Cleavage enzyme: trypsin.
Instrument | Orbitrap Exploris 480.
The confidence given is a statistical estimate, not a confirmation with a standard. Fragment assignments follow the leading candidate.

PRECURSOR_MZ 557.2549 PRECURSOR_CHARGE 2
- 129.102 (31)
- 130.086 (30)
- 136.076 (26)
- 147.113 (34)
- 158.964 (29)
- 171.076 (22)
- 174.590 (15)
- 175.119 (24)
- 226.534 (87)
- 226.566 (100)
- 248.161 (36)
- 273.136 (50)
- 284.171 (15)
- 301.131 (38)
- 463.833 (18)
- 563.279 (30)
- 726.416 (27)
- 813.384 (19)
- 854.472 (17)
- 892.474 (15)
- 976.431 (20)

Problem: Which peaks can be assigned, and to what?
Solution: 147.11 -> y1+, 248.16 -> y2+, 563.28 -> y5+, 813.38 -> y7+, 976.43 -> y8+, 301.13 -> b2+, 129.10 -> y1-H2O+, 130.09 -> y1-NH3+, 273.14 -> a2+, 136.08 -> immonium Y

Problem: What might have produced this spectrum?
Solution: HYSYPSMTK
Confidence in the match: 99%